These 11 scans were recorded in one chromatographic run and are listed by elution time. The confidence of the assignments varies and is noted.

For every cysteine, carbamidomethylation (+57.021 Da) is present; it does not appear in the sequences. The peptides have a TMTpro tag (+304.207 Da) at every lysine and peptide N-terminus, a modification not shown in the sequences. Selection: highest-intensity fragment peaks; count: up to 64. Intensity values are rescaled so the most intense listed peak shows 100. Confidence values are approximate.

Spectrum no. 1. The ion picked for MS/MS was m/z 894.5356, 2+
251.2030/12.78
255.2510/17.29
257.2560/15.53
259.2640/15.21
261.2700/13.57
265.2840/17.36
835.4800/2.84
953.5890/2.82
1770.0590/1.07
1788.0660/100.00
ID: KTDPETGK
Confidence in the match: low
Assignments: y5 (835.4800) | b3 (953.5890) | prec (1788.0660)

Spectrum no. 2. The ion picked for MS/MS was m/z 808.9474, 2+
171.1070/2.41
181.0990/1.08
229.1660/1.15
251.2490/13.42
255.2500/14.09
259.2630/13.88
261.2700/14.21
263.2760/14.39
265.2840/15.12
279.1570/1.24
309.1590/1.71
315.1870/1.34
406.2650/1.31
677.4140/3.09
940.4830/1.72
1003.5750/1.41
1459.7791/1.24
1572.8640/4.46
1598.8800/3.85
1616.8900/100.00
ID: TLGTPTQPGSTPR
Confidence in the match: high
Theoretical neutral mass: 1615.8854 Da | Cleavages seen: 3 of 12 | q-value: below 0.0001
Assignments: y9 (940.4830) | b1 (406.2650) | b4 (677.4140) | b7 (1003.5750) | prec (1616.8900)

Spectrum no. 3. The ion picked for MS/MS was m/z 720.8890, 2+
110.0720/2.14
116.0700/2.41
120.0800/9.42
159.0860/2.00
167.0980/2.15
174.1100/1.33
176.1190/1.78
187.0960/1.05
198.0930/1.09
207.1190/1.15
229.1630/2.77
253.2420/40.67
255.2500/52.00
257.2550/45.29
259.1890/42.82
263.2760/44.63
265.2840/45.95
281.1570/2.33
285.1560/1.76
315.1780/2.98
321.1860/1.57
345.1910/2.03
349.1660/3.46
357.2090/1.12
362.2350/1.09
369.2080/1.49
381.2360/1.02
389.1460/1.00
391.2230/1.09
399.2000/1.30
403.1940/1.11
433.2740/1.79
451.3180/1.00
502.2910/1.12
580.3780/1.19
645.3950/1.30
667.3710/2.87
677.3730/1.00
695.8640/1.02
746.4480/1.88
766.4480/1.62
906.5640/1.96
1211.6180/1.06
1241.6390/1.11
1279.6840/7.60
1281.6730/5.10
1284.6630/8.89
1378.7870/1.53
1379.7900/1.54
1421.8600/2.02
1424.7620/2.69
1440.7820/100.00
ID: GASFVTSTNPR
Confidence in the match: high
Theoretical neutral mass: 1439.7693 Da | Cleavages seen: 4 of 10 | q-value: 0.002
Assignments: b1 (362.2350) | b2 (433.2740) | b4 (667.3710) | b5 (766.4480) | b3-H2O (502.2910) | prec (1440.7820) | immonium F (120.0800)

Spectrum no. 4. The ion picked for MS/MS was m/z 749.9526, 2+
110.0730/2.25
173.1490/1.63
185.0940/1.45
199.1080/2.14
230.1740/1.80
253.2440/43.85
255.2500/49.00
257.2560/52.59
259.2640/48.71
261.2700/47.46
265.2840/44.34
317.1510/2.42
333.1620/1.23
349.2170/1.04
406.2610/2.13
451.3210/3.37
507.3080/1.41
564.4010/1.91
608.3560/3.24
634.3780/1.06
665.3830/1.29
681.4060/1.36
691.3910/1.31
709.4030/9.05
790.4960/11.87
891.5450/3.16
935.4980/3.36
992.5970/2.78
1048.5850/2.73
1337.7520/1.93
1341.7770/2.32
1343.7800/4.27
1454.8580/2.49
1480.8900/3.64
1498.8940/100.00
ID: TTTTPEIK
Confidence in the match: high
Theoretical neutral mass: 1497.8900 Da | Cleavages seen: 6 of 7 | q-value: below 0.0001
Assignments: y1 (451.3210) | y2 (564.4010) | y4 (790.4960) | y5 (891.5450) | y6 (992.5970) | b1 (406.2610) | b2 (507.3080) | b3 (608.3560) | b4 (709.4030) | b6 (935.4980) | b7 (1048.5850) | b4-H2O (691.3910) | a4 (681.4060) | prec (1498.8940)

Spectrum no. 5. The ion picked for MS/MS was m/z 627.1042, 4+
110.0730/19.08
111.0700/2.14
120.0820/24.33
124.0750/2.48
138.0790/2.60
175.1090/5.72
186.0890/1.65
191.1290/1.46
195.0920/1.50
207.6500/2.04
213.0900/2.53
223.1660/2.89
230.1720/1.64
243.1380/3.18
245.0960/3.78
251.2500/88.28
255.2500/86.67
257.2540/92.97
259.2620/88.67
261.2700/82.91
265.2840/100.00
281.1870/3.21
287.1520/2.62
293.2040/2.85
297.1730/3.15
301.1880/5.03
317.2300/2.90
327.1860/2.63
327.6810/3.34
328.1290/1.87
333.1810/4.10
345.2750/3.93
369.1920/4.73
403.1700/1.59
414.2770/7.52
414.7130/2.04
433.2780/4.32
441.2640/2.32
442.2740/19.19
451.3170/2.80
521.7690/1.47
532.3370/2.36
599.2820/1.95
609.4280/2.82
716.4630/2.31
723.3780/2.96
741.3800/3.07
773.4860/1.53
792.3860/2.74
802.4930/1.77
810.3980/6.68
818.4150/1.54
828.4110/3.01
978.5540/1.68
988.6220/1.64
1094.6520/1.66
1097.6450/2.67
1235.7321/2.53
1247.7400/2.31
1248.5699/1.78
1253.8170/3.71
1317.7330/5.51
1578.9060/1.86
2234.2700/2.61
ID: HPDSSVNFAEFSKK
Confidence in the match: high
Theoretical neutral mass: 2504.3845 Da | Cleavages seen: 6 of 13 | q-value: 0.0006
Assignments: y1 (451.3170) | y8 (1578.9060) | b1 (442.2740) | b3²⁺ (327.6810) | b4 (741.3800) | b5 (828.4110) | b5²⁺ (414.7130) | b4-H2O (723.3780) | b5-H2O (810.3980) | a1 (414.2770) | immonium H (110.0730) | immonium F (120.0820)

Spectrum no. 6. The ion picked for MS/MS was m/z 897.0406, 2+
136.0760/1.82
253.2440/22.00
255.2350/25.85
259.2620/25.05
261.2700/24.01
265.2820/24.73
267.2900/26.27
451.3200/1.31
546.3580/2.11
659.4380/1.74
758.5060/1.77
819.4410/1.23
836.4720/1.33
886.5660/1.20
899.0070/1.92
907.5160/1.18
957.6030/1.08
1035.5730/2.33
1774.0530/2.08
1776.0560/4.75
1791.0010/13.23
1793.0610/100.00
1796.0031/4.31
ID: LQLVQAGQAEK
Confidence in the match: high
Theoretical neutral mass: 1792.0704 Da | Cleavages seen: 6 of 10 | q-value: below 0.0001
Assignments: y1 (451.3200) | y5 (836.4720) | y6 (907.5160) | y7 (1035.5730) | b2 (546.3580) | b3 (659.4380) | b4 (758.5060) | b5 (886.5660) | b6 (957.6030) | y5-NH3 (819.4410)

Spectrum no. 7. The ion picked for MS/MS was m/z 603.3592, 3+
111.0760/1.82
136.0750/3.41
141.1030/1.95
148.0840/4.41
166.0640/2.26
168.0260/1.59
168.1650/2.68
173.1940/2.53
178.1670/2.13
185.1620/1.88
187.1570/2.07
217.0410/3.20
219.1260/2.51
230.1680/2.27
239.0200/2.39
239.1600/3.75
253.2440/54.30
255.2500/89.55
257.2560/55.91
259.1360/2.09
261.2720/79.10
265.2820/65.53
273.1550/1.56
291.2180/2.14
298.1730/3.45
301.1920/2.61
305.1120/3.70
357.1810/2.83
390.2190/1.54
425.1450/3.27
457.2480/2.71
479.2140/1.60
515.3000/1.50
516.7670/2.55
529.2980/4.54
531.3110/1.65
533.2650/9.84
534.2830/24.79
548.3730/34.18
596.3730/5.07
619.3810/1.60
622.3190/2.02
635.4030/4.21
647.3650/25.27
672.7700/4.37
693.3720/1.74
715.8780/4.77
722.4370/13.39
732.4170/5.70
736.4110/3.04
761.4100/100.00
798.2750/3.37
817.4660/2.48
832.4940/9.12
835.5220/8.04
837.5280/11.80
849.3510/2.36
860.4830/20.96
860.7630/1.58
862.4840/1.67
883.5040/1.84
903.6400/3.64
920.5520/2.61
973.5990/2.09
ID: GGDLNVILSSPK
Confidence in the match: high
Theoretical neutral mass: 1807.0700 Da | Cleavages seen: 8 of 11 | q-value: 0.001
Assignments: y2 (548.3730) | y3 (635.4030) | y4 (722.4370) | y5 (835.5220) | b3 (534.2830) | b4 (647.3650) | b5 (761.4100) | b6 (860.4830)

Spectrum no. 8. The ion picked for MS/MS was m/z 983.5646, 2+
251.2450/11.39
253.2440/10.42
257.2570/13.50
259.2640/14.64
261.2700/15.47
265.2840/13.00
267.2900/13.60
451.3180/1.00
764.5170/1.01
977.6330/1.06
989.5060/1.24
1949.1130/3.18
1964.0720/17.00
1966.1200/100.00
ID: DGPQWTGGVTVLK
Confidence in the match: high
Theoretical neutral mass: 1965.1181 Da | Cleavages seen: 3 of 12 | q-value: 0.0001
Assignments: y1 (451.3180) | y4 (764.5170) | y7 (977.6330) | b6 (989.5060) | prec (1966.1200)

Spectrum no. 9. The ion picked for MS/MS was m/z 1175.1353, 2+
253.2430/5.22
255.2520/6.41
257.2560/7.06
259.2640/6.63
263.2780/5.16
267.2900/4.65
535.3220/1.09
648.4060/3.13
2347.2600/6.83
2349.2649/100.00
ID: MVIPALIQSDTGDSLEVTR
Confidence in the match: low
Assignments: b2 (535.3220) | b3 (648.4060) | prec (2349.2649)

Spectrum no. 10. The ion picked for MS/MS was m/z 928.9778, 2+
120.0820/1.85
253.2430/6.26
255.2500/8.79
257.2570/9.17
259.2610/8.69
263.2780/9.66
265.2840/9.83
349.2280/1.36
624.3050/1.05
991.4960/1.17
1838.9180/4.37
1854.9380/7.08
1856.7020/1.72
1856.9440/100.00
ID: NDVMNLLESAGFSR
Confidence in the match: low
Assignments: y6 (624.3050) | prec (1856.9440) | immonium F (120.0820)

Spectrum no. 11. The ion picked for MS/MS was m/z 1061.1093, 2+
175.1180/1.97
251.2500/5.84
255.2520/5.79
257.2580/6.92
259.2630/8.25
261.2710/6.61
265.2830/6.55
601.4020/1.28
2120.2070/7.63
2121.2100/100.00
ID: LDSVIEFSIPDSLLIR
Confidence in the match: low
Assignments: y1 (175.1180) | y5 (601.4020) | prec (2121.2100)

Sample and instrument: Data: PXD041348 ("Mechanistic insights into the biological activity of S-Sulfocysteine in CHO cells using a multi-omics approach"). The sample analysed here came from Cricetulus griseus. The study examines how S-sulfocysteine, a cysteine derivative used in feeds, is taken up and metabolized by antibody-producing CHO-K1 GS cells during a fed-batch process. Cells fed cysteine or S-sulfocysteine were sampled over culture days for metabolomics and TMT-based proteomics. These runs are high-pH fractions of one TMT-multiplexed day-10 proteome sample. Sample conditions: run type: fraction series; strain: CHO-K1 GS; material: cells; extract: tryptic peptides, high pH reversed-phase fraction; fraction: fraction 3. The digestion used trypsin. What were the spectra measured on? timsTOF Pro.